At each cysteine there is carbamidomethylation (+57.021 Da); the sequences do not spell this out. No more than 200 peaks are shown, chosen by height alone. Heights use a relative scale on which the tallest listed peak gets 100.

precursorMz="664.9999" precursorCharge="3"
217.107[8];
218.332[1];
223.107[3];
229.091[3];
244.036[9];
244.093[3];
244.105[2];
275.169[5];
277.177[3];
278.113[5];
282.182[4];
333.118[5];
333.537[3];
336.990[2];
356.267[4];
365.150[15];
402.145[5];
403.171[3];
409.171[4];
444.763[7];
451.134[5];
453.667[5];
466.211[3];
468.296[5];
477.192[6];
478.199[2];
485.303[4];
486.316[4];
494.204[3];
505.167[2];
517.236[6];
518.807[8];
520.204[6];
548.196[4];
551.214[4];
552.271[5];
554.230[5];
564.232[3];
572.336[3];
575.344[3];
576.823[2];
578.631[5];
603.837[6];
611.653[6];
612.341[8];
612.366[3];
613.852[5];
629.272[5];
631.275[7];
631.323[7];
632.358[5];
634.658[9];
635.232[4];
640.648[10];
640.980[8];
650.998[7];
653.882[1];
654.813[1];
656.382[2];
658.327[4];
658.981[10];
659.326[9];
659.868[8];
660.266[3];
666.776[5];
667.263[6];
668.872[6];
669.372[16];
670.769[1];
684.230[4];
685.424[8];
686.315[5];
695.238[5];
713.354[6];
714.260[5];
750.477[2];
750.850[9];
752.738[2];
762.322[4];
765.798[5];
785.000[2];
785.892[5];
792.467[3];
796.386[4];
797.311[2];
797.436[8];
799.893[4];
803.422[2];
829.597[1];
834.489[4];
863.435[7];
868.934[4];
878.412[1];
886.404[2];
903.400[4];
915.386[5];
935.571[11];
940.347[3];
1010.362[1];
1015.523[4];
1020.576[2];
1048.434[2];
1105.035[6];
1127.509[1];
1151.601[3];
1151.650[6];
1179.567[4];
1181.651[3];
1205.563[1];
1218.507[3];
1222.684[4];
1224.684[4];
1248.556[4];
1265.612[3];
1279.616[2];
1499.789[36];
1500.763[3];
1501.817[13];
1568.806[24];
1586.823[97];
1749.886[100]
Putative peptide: GWYSYNADTHIISPIAGK, 99%
Modified residues: none | Theoretical neutral mass: 1991.9741 Da | Mass error: +1.9 ppm | Bonds covered: 12 of 17 | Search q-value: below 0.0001 | Species: Flavobacterium johnsoniae | Observed mass: 1991.978 Da | Order taken from the database: G1-W2, H10-I11, P14-I15, A16-K18
Identified fragments: b2 = 244.105; y3 = 275.169; YN internal = 278.113; PIA internal = 282.182; SYN internal = 365.150; a4 = 466.211; y9^2+ = 468.296; y5 = 485.303; b4 = 494.204; y10^2+ = 518.807; y6 = 572.336; p-NH3^3+ = 659.326; y13-H2O^2+ = 659.868; y13^2+ = 668.872; y7 = 685.424; y9 = 935.571; b8-NH3 = 940.347; y11 = 1151.650; y12 = 1222.684; y14 = 1499.789; y15-H2O = 1568.806; y15 = 1586.823; y16 = 1749.886

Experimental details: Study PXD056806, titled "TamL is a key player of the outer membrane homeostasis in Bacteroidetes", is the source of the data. The sample was prepared from Flavobacterium johnsoniae. Recorded for this sample: medium: CYE medium. The proteins underwent trypsin digestion. The experiment used timsTOF Pro as its mass spectrometer.